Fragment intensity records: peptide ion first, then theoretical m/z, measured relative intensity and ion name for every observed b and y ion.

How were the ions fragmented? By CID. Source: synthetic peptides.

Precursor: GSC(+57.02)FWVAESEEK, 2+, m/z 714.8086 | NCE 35
m/z: 276.155 | int: 5 | assignment: y2
m/z: 305.091 | int: 7 | assignment: b3
m/z: 396.193 | int: 1 | assignment: y7^2+
m/z: 405.198 | int: 9 | assignment: y3
m/z: 452.160 | int: 9 | assignment: b4
m/z: 489.232 | int: 1 | assignment: y8^2+
m/z: 492.230 | int: 44 | assignment: y4
m/z: 562.767 | int: 1 | assignment: y9^2+
m/z: 621.273 | int: 46 | assignment: y5
m/z: 638.239 | int: 31 | assignment: b5
m/z: 642.782 | int: 43 | assignment: y10^2+
m/z: 686.298 | int: 2 | assignment: y11^2+
m/z: 692.310 | int: 100 | assignment: y6
m/z: 737.308 | int: 31 | assignment: b6
m/z: 791.378 | int: 77 | assignment: y7
m/z: 808.345 | int: 16 | assignment: b7
m/z: 937.387 | int: 27 | assignment: b8
m/z: 977.457 | int: 65 | assignment: y8
m/z: 1024.419 | int: 10 | assignment: b9
m/z: 1124.526 | int: 27 | assignment: y9
m/z: 1153.462 | int: 4 | assignment: b10
m/z: 1282.505 | int: 7 | assignment: b11
m/z: 1284.557 | int: 3 | assignment: y10

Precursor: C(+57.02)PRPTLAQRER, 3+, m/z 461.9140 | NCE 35
m/z: 175.119 | int: 34 | assignment: y1
m/z: 207.600 | int: 1 | assignment: b3^2+
m/z: 230.635 | int: 3 | assignment: y3^2+
m/z: 256.126 | int: 2 | assignment: b4^2+
m/z: 258.091 | int: 4 | assignment: b2
m/z: 294.664 | int: 2 | assignment: y4^2+
m/z: 304.162 | int: 12 | assignment: y2
m/z: 306.650 | int: 8 | assignment: b5^2+
m/z: 330.183 | int: 12 | assignment: y5^2+
m/z: 363.192 | int: 12 | assignment: b6^2+
m/z: 386.725 | int: 9 | assignment: y6^2+
m/z: 398.710 | int: 17 | assignment: b7^2+
m/z: 414.192 | int: 20 | assignment: b3
m/z: 437.249 | int: 31 | assignment: y7^2+
m/z: 462.740 | int: 1 | assignment: b8^2+
m/z: 485.775 | int: 70 | assignment: y8^2+
m/z: 511.245 | int: 9 | assignment: b4
m/z: 540.790 | int: 37 | assignment: b9^2+
m/z: 563.826 | int: 7 | assignment: y9^2+
m/z: 588.321 | int: 10 | assignment: y4
m/z: 605.311 | int: 100 | assignment: b10^2+
m/z: 612.292 | int: 25 | assignment: b5
m/z: 612.352 | int: 25 | assignment: y10^2+
m/z: 659.358 | int: 4 | assignment: y5
m/z: 725.376 | int: 21 | assignment: b6
m/z: 772.442 | int: 1 | assignment: y6
m/z: 796.413 | int: 14 | assignment: b7
m/z: 873.490 | int: 1 | assignment: y7
m/z: 924.472 | int: 2 | assignment: b8
m/z: 970.543 | int: 1 | assignment: y8

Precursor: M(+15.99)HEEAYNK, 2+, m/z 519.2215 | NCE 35
m/z: 248.132 | int: 3 | assignment: y4^2+
m/z: 261.156 | int: 21 | assignment: y2
m/z: 272.097 | int: 7 | assignment: b4^2+
m/z: 285.102 | int: 56 | assignment: b2
m/z: 307.616 | int: 1 | assignment: b5^2+
m/z: 377.174 | int: 11 | assignment: y6^2+
m/z: 389.147 | int: 21 | assignment: b6^2+
m/z: 414.144 | int: 36 | assignment: b3
m/z: 424.219 | int: 37 | assignment: y3
m/z: 445.704 | int: 24 | assignment: y7^2+
m/z: 446.169 | int: 24 | assignment: b7^2+
m/z: 495.256 | int: 51 | assignment: y4
m/z: 543.187 | int: 24 | assignment: b4
m/z: 614.224 | int: 50 | assignment: b5
m/z: 624.299 | int: 48 | assignment: y5
m/z: 753.341 | int: 100 | assignment: y6
m/z: 777.287 | int: 28 | assignment: b6
m/z: 890.400 | int: 9 | assignment: y7
m/z: 891.330 | int: 33 | assignment: b7

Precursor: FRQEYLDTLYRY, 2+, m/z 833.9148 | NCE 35
m/z: 304.177 | int: 5 | assignment: b2
m/z: 338.182 | int: 2 | assignment: y2
m/z: 419.216 | int: 1 | assignment: b6^2+
m/z: 432.235 | int: 2 | assignment: b3
m/z: 472.248 | int: 1 | assignment: y7^2+
m/z: 501.246 | int: 3 | assignment: y3
m/z: 527.254 | int: 2 | assignment: b8^2+
m/z: 561.278 | int: 14 | assignment: b4
m/z: 614.330 | int: 4 | assignment: y4
m/z: 618.301 | int: 1 | assignment: y9^2+
m/z: 665.327 | int: 1 | assignment: b10^2+
m/z: 682.330 | int: 1 | assignment: y10^2+
m/z: 715.377 | int: 100 | assignment: y5
m/z: 724.341 | int: 4 | assignment: b5
m/z: 743.378 | int: 23 | assignment: b11^2+
m/z: 760.381 | int: 2 | assignment: y11^2+
m/z: 830.404 | int: 1 | assignment: y6
m/z: 837.425 | int: 3 | assignment: b6
m/z: 943.488 | int: 10 | assignment: y7
m/z: 952.452 | int: 99 | assignment: b7
m/z: 1053.500 | int: 5 | assignment: b8
m/z: 1106.552 | int: 17 | assignment: y8
m/z: 1166.584 | int: 10 | assignment: b9
m/z: 1235.594 | int: 5 | assignment: y9
m/z: 1329.647 | int: 6 | assignment: b10
m/z: 1363.653 | int: 10 | assignment: y10

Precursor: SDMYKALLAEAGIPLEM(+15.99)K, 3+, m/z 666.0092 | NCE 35
m/z: 203.066 | int: 1 | assignment: b2
m/z: 212.099 | int: 1 | assignment: y3^2+
m/z: 294.148 | int: 3 | assignment: y2
m/z: 313.136 | int: 1 | assignment: b5^2+
m/z: 317.167 | int: 8 | assignment: y5^2+
m/z: 334.107 | int: 1 | assignment: b3
m/z: 373.709 | int: 3 | assignment: y6^2+
m/z: 402.220 | int: 2 | assignment: y7^2+
m/z: 405.197 | int: 1 | assignment: b7^2+
m/z: 423.191 | int: 3 | assignment: y3
m/z: 437.739 | int: 4 | assignment: y8^2+
m/z: 497.170 | int: 6 | assignment: b4
m/z: 497.257 | int: 6 | assignment: b9^2+
m/z: 502.260 | int: 4 | assignment: y9^2+
m/z: 536.275 | int: 6 | assignment: y4
m/z: 537.779 | int: 4 | assignment: y10^2+
m/z: 561.779 | int: 9 | assignment: b10^2+
m/z: 594.321 | int: 5 | assignment: y11^2+
m/z: 597.297 | int: 28 | assignment: b11^2+
m/z: 625.265 | int: 7 | assignment: b5
m/z: 625.808 | int: 39 | assignment: b12^2+
m/z: 633.328 | int: 100 | assignment: y5
m/z: 682.350 | int: 42 | assignment: b13^2+
m/z: 686.381 | int: 1 | assignment: y13^2+
m/z: 696.302 | int: 1 | assignment: b6
m/z: 730.876 | int: 3 | assignment: b14^2+
m/z: 746.412 | int: 9 | assignment: y6
m/z: 750.429 | int: 1 | assignment: y14^2+
m/z: 787.418 | int: 7 | assignment: b15^2+
m/z: 803.433 | int: 32 | assignment: y7
m/z: 809.386 | int: 5 | assignment: b7
m/z: 831.960 | int: 1 | assignment: y15^2+
m/z: 851.940 | int: 5 | assignment: b16^2+
m/z: 874.470 | int: 10 | assignment: y8
m/z: 897.481 | int: 5 | assignment: y16^2+
m/z: 922.470 | int: 6 | assignment: b8
m/z: 925.457 | int: 7 | assignment: b17^2+
m/z: 954.994 | int: 1 | assignment: y17^2+
m/z: 993.507 | int: 5 | assignment: b9
m/z: 1003.513 | int: 1 | assignment: y9
m/z: 1074.550 | int: 1 | assignment: y10
m/z: 1122.550 | int: 4 | assignment: b10
m/z: 1193.587 | int: 2 | assignment: b11
m/z: 1250.609 | int: 14 | assignment: b12
m/z: 1363.693 | int: 2 | assignment: b13
m/z: 1460.745 | int: 1 | assignment: b14

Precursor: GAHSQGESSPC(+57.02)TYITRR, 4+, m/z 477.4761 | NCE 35
m/z: 166.114 | int: 1 | assignment: y2^2+
m/z: 175.119 | int: 1 | assignment: y1
m/z: 177.082 | int: 1 | assignment: b4^2+
m/z: 182.455 | int: 1 | assignment: y4^3+
m/z: 241.111 | int: 1 | assignment: b5^2+
m/z: 266.125 | int: 2 | assignment: b3
m/z: 269.622 | int: 1 | assignment: b6^2+
m/z: 273.180 | int: 1 | assignment: y4^2+
m/z: 323.836 | int: 1 | assignment: y7^3+
m/z: 331.220 | int: 1 | assignment: y2
m/z: 334.143 | int: 12 | assignment: b7^2+
m/z: 353.157 | int: 1 | assignment: b4
m/z: 356.187 | int: 35 | assignment: y8^3+
m/z: 377.659 | int: 6 | assignment: b8^2+
m/z: 385.198 | int: 8 | assignment: y9^3+
m/z: 405.235 | int: 2 | assignment: y6^2+
m/z: 414.208 | int: 7 | assignment: y10^3+
m/z: 421.175 | int: 11 | assignment: b9^2+
m/z: 432.268 | int: 1 | assignment: y3
m/z: 457.222 | int: 4 | assignment: y11^3+
m/z: 481.215 | int: 1 | assignment: b5
m/z: 485.250 | int: 4 | assignment: y7^2+
m/z: 533.777 | int: 100 | assignment: y8^2+
m/z: 538.237 | int: 2 | assignment: b6
m/z: 545.352 | int: 1 | assignment: y4
m/z: 547.927 | int: 1 | assignment: y14^3+
m/z: 577.293 | int: 21 | assignment: y9^2+
m/z: 578.262 | int: 5 | assignment: b16^3+
m/z: 617.292 | int: 1 | assignment: y16^3+
m/z: 620.809 | int: 73 | assignment: y10^2+
m/z: 667.279 | int: 9 | assignment: b7
m/z: 681.773 | int: 1 | assignment: b13^2+
m/z: 685.330 | int: 4 | assignment: y11^2+
m/z: 708.415 | int: 1 | assignment: y5
m/z: 713.841 | int: 2 | assignment: y12^2+
m/z: 738.315 | int: 1 | assignment: b14^2+
m/z: 754.311 | int: 2 | assignment: b8
m/z: 809.463 | int: 1 | assignment: y6
m/z: 821.386 | int: 1 | assignment: y14^2+
m/z: 841.344 | int: 2 | assignment: b9
m/z: 866.889 | int: 1 | assignment: b16^2+
m/z: 1066.546 | int: 1 | assignment: y8

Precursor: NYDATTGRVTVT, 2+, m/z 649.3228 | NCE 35
m/z: 219.134 | int: 14 | assignment: y2
m/z: 278.114 | int: 14 | assignment: b2
m/z: 320.182 | int: 8 | assignment: y3
m/z: 367.214 | int: 1 | assignment: y7^2+
m/z: 393.140 | int: 19 | assignment: b3
m/z: 419.250 | int: 11 | assignment: y4
m/z: 440.201 | int: 9 | assignment: b8^2+
m/z: 453.256 | int: 1 | assignment: y9^2+
m/z: 464.178 | int: 19 | assignment: b4
m/z: 489.736 | int: 16 | assignment: b9^2+
m/z: 510.770 | int: 2 | assignment: y10^2+
m/z: 540.259 | int: 74 | assignment: b10^2+
m/z: 565.225 | int: 13 | assignment: b5
m/z: 575.351 | int: 29 | assignment: y5
m/z: 589.794 | int: 100 | assignment: b11^2+
m/z: 592.301 | int: 8 | assignment: y11^2+
m/z: 632.373 | int: 62 | assignment: y6
m/z: 666.273 | int: 8 | assignment: b6
m/z: 723.294 | int: 4 | assignment: b7
m/z: 733.420 | int: 33 | assignment: y7
m/z: 834.468 | int: 41 | assignment: y8
m/z: 879.396 | int: 36 | assignment: b8
m/z: 905.505 | int: 23 | assignment: y9
m/z: 978.464 | int: 56 | assignment: b9
m/z: 1020.532 | int: 26 | assignment: y10
m/z: 1079.512 | int: 68 | assignment: b10
m/z: 1178.580 | int: 6 | assignment: b11
m/z: 1183.595 | int: 1 | assignment: y11

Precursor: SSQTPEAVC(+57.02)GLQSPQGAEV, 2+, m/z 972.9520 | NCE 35
m/z: 303.130 | int: 1 | assignment: b3
m/z: 318.166 | int: 1 | assignment: y3
m/z: 375.187 | int: 2 | assignment: y4
m/z: 404.178 | int: 16 | assignment: b4
m/z: 501.230 | int: 1 | assignment: b5
m/z: 503.246 | int: 2 | assignment: y5
m/z: 600.299 | int: 32 | assignment: y6
m/z: 630.273 | int: 10 | assignment: b6
m/z: 687.331 | int: 89 | assignment: y7
m/z: 701.310 | int: 7 | assignment: b7
m/z: 800.378 | int: 71 | assignment: b8
m/z: 815.389 | int: 34 | assignment: y8
m/z: 928.473 | int: 7 | assignment: y9
m/z: 960.409 | int: 18 | assignment: b9
m/z: 985.495 | int: 19 | assignment: y10
m/z: 1017.431 | int: 3 | assignment: b10
m/z: 1130.515 | int: 32 | assignment: b11
m/z: 1145.526 | int: 100 | assignment: y11
m/z: 1244.594 | int: 18 | assignment: y12
m/z: 1258.573 | int: 84 | assignment: b12
m/z: 1315.631 | int: 17 | assignment: y13
m/z: 1345.605 | int: 27 | assignment: b13
m/z: 1442.658 | int: 1 | assignment: b14
m/z: 1444.674 | int: 1 | assignment: y14
m/z: 1541.726 | int: 38 | assignment: y15
m/z: 1570.717 | int: 5 | assignment: b15
m/z: 1627.738 | int: 1 | assignment: b16
m/z: 1642.774 | int: 5 | assignment: y16
m/z: 1698.775 | int: 9 | assignment: b17

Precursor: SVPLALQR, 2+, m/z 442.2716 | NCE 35
m/z: 175.119 | int: 1 | assignment: y1
m/z: 187.108 | int: 4 | assignment: b2
m/z: 284.160 | int: 1 | assignment: b3
m/z: 303.178 | int: 1 | assignment: y2
m/z: 349.221 | int: 100 | assignment: y6^2+
m/z: 397.245 | int: 1 | assignment: b4
m/z: 416.262 | int: 1 | assignment: y3
m/z: 468.282 | int: 1 | assignment: b5
m/z: 487.299 | int: 1 | assignment: y4
m/z: 581.366 | int: 1 | assignment: b6
m/z: 600.383 | int: 1 | assignment: y5
m/z: 697.436 | int: 15 | assignment: y6
m/z: 709.424 | int: 1 | assignment: b7

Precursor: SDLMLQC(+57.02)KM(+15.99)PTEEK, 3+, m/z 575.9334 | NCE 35
m/z: 203.066 | int: 6 | assignment: b2
m/z: 203.103 | int: 6 | assignment: y3^2+
m/z: 276.155 | int: 3 | assignment: y2
m/z: 302.153 | int: 2 | assignment: y5^2+
m/z: 316.150 | int: 12 | assignment: b3
m/z: 375.671 | int: 1 | assignment: y6^2+
m/z: 405.198 | int: 1 | assignment: y3
m/z: 439.718 | int: 4 | assignment: y7^2+
m/z: 447.191 | int: 6 | assignment: b4
m/z: 488.733 | int: 2 | assignment: b8^2+
m/z: 506.246 | int: 1 | assignment: y4
m/z: 519.733 | int: 7 | assignment: y8^2+
m/z: 560.275 | int: 8 | assignment: b5
m/z: 562.251 | int: 10 | assignment: b9^2+
m/z: 583.763 | int: 6 | assignment: y9^2+
m/z: 603.298 | int: 22 | assignment: y5
m/z: 610.777 | int: 1 | assignment: b10^2+
m/z: 640.305 | int: 71 | assignment: y10^2+
m/z: 661.301 | int: 1 | assignment: b11^2+
m/z: 688.333 | int: 3 | assignment: b6
m/z: 705.825 | int: 71 | assignment: y11^2+
m/z: 725.822 | int: 5 | assignment: b12^2+
m/z: 750.334 | int: 4 | assignment: y6
m/z: 762.367 | int: 100 | assignment: y12^2+
m/z: 790.344 | int: 2 | assignment: b13^2+
m/z: 819.880 | int: 6 | assignment: y13^2+
m/z: 848.364 | int: 1 | assignment: b7
m/z: 878.429 | int: 1 | assignment: y7
m/z: 976.459 | int: 4 | assignment: b8
m/z: 1038.459 | int: 1 | assignment: y8
m/z: 1123.495 | int: 1 | assignment: b9

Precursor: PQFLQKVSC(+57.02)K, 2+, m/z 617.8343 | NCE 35
m/z: 226.119 | int: 37 | assignment: b2
m/z: 307.143 | int: 9 | assignment: y2
m/z: 311.173 | int: 1 | assignment: y5^2+
m/z: 373.187 | int: 27 | assignment: b3
m/z: 375.202 | int: 3 | assignment: y6^2+
m/z: 394.175 | int: 36 | assignment: y3
m/z: 421.250 | int: 1 | assignment: b7^2+
m/z: 431.744 | int: 2 | assignment: y7^2+
m/z: 486.271 | int: 50 | assignment: b4
m/z: 493.244 | int: 27 | assignment: y4
m/z: 505.279 | int: 11 | assignment: y8^2+
m/z: 544.781 | int: 6 | assignment: b9^2+
m/z: 569.308 | int: 22 | assignment: y9^2+
m/z: 621.339 | int: 2 | assignment: y5
m/z: 742.425 | int: 14 | assignment: b6
m/z: 749.397 | int: 44 | assignment: y6
m/z: 841.493 | int: 26 | assignment: b7
m/z: 862.482 | int: 37 | assignment: y7
m/z: 928.525 | int: 10 | assignment: b8
m/z: 1009.550 | int: 100 | assignment: y8
m/z: 1088.556 | int: 13 | assignment: b9
m/z: 1137.609 | int: 3 | assignment: y9